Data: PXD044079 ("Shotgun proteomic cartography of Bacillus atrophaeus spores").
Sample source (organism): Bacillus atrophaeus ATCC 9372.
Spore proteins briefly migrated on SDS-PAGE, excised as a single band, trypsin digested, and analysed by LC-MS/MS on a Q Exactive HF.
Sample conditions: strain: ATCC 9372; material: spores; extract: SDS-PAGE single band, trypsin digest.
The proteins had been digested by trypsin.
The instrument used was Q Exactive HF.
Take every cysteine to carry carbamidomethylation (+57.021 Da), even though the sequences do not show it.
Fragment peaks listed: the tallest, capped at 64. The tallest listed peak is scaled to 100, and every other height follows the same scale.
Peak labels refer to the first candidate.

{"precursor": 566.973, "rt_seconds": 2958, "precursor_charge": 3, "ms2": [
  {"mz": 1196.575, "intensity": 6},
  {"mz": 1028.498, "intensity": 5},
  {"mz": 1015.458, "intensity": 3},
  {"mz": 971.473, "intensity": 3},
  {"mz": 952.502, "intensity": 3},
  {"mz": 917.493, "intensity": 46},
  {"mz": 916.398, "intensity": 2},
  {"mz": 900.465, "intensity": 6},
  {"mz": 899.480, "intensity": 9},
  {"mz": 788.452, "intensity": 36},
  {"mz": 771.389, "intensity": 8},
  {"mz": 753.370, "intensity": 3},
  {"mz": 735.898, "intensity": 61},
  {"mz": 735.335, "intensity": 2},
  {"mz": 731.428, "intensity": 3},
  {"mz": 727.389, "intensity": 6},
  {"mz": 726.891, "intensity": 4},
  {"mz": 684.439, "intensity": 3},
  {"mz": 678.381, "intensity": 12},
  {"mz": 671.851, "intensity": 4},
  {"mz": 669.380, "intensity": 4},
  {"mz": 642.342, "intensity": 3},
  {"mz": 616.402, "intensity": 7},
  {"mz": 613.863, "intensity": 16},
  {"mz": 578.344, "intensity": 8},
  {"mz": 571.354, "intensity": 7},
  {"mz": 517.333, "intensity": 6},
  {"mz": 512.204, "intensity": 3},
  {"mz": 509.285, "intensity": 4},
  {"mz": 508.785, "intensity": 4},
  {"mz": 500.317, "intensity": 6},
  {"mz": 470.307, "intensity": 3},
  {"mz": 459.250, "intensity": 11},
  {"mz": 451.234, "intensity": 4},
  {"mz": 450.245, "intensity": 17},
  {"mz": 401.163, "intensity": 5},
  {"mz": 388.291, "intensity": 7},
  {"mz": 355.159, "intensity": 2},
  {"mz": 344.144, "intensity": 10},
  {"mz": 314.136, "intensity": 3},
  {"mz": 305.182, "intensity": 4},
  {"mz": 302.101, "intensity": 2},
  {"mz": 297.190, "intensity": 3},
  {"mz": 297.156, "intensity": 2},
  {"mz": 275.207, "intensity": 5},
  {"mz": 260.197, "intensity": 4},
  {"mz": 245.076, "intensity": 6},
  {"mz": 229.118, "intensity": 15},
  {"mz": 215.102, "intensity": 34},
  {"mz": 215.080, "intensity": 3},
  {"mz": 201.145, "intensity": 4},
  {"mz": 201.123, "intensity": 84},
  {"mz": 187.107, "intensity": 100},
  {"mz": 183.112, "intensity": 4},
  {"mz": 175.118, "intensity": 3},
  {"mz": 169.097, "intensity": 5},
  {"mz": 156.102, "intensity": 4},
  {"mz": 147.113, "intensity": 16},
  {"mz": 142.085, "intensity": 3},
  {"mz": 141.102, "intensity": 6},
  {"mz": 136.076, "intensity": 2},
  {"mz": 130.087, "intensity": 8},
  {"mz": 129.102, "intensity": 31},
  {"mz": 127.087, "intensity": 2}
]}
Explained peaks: a2 at 201.123, y14(2+) at 735.898, y1-18 at 129.102, y1 at 147.113, y12(2+) at 613.863, b2 at 229.118, y13(2+) at 678.381, b3 at 344.144, y1-17 at 130.087, y11(2+) at 578.344, y6 at 571.354, y5 at 500.317, y14-17(2+) at 727.389, y2 at 275.207, y13-18(2+) at 669.380, y14-18(2+) at 726.891, y7 at 684.439, y9(2+) at 470.307, b9 at 1015.458, int PAK at 297.190, int AGPA at 297.156, b8 at 916.398
Best candidate: DIDEATDRVIAGPAKK (firm)
Mods: none; Chemical formula: C72H123N21O26; Calculated monoisotopic mass: 1697.8948 Da; Intensity explained: 44%; Bond coverage: 11 of 15
Likely interfering peptide: DVEGDVEKIK, 2+, precursor 566.30. Ions: b2 at 215.102, y2 at 260.197, y3 at 388.291, b4 at 401.163, y4 at 517.333, y5 at 616.402, y6 at 731.428, y7 at 788.452, y8 at 917.493